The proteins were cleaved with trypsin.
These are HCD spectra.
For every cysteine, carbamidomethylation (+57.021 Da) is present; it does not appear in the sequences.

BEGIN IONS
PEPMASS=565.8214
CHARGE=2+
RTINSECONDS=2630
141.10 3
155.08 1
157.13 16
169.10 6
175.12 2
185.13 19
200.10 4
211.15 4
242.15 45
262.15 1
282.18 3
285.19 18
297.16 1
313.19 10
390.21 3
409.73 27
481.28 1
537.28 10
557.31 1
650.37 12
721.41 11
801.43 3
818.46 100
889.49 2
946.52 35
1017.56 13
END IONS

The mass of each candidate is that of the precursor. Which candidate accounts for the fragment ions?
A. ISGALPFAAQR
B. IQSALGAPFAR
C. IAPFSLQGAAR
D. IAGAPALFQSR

Candidate D. In terms of matched b and y ions, the counts are 2 for A, 4 for B, 5 for C and 15 for D.

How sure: firm
Ions assigned: internal AP-CO = 141.10; a2+ = 157.13; internal AP = 169.10; y1+ = 175.12; b2+ = 185.13; internal AGA = 200.10; b3+ = 242.15; y2+ = 262.15; internal PAL = 282.18; a4+ = 285.19; internal AGAP = 297.16; b4+ = 313.19; y3+ = 390.21; y7++ = 409.73; b6+ = 481.28; y4+ = 537.28; prec-NH3++ = 557.31; y5+ = 650.37; y6+ = 721.41; y7-NH3+ = 801.43; y7+ = 818.46; y8+ = 889.49; y9+ = 946.52; y10+ = 1017.56